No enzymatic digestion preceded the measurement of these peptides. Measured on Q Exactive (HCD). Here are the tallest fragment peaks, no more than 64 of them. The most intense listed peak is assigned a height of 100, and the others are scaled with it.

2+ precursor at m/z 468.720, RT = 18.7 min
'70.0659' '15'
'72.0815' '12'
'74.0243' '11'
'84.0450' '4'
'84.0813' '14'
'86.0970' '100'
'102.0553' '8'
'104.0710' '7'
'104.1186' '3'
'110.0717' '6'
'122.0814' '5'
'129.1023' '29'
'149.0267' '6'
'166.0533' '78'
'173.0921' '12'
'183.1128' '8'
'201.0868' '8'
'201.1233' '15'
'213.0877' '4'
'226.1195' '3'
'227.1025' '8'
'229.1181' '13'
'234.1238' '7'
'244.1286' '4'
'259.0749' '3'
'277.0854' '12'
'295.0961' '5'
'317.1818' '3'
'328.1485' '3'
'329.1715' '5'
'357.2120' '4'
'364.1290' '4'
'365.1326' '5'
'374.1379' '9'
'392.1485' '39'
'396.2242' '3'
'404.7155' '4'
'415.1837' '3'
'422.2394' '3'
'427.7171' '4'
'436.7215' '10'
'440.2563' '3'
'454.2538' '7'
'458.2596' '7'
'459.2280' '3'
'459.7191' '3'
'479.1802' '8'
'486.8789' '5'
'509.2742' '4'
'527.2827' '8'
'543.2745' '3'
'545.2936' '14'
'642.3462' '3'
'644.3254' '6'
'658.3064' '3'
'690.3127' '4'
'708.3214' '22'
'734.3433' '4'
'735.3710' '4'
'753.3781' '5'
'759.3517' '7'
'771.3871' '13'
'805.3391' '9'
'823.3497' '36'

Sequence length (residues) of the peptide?
Residue count: 8.

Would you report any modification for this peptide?
Yes, namely oxidation on M8.

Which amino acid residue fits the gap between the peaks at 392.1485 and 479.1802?
For a gap of 87.0317, the match is serine (S), with residue mass 87.0320.

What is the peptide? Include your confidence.
LDKTSPEM[+15.9949] 99%

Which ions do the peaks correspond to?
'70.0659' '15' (Imm-P)
'72.0815' '12' (unassigned)
'74.0243' '11' (unassigned)
'84.0450' '4' (Imm-E-H2O)
'84.0813' '14' (Imm-K-NH3)
'86.0970' '100' (Imm-L/I)
'102.0553' '8' (Imm-E)
'104.0710' '7' (unassigned)
'104.1186' '3' (unassigned)
'110.0717' '6' (unassigned)
'122.0814' '5' (unassigned)
'129.1023' '29' (unassigned)
'149.0267' '6' (unassigned)
'166.0533' '78' (y1)
'173.0921' '12' (unassigned)
'183.1128' '8' (unassigned)
'201.0868' '8' (unassigned)
'201.1233' '15' (a2)
'213.0877' '4' (unassigned)
'226.1195' '3' (unassigned)
'227.1025' '8' (int PE)
'229.1181' '13' (b2)
'234.1238' '7' (unassigned)
'244.1286' '4' (int DK)
'259.0749' '3' (unassigned)
'277.0854' '12' (y2-H2O)
'295.0961' '5' (y2)
'317.1818' '3' (int KTS)
'328.1485' '3' (y3-CH4SO)
'329.1715' '5' (unassigned)
'357.2120' '4' (b3)
'364.1290' '4' (unassigned)
'365.1326' '5' (unassigned)
'374.1379' '9' (y3-H2O)
'392.1485' '39' (y3)
'396.2242' '3' (unassigned)
'404.7155' '4' (unassigned)
'415.1837' '3' (y4-CH4SO)
'422.2394' '3' (unassigned)
'427.7171' '4' (unassigned)
'436.7215' '10' (precursor-CH4SO++)
'440.2563' '3' (unassigned)
'454.2538' '7' (unassigned)
'458.2596' '7' (b4)
'459.2280' '3' (unassigned)
'459.7191' '3' (precursor-H2O++)
'479.1802' '8' (y4)
'486.8789' '5' (unassigned)
'509.2742' '4' (unassigned)
'527.2827' '8' (b5-H2O)
'543.2745' '3' (unassigned)
'545.2936' '14' (b5)
'642.3462' '3' (b6)
'644.3254' '6' (y6-CH4SO)
'658.3064' '3' (unassigned)
'690.3127' '4' (y6-H2O)
'708.3214' '22' (y6)
'734.3433' '4' (unassigned)
'735.3710' '4' (unassigned)
'753.3781' '5' (b7-H2O)
'759.3517' '7' (y7-CH4SO)
'771.3871' '13' (b7)
'805.3391' '9' (y7-H2O)
'823.3497' '36' (y7)

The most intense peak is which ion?
The peak at m/z 86.0970 is assigned to Imm-L/I, which represents the immonium ion of leucine or isoleucine.

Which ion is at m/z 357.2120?
Peak at m/z 357.2120, assigned b3: the first 3 residues (LDK), charge 1+.